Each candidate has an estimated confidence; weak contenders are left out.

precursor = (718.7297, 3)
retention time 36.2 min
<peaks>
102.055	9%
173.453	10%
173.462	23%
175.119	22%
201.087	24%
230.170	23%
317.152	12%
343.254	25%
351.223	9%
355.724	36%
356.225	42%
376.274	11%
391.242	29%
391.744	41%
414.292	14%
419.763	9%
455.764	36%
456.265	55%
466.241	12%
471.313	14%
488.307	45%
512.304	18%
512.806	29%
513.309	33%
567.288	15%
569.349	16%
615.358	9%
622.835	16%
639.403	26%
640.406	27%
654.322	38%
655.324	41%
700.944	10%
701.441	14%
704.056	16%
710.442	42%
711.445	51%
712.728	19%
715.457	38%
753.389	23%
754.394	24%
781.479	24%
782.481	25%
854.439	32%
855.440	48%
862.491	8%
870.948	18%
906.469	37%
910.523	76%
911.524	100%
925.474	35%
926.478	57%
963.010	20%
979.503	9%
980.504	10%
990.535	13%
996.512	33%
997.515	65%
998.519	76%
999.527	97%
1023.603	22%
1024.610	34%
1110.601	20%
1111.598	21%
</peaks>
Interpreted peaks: none
Top candidate: no peptide assigned
Measured neutral mass: 2153.167 Da

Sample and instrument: Species sampled: Homo sapiens. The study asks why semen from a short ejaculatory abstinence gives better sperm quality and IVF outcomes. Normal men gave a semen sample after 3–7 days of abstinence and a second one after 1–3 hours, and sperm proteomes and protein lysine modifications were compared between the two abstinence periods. Protease used: trypsin. Fragmentation by HCD; spectra measured on Orbitrap Fusion.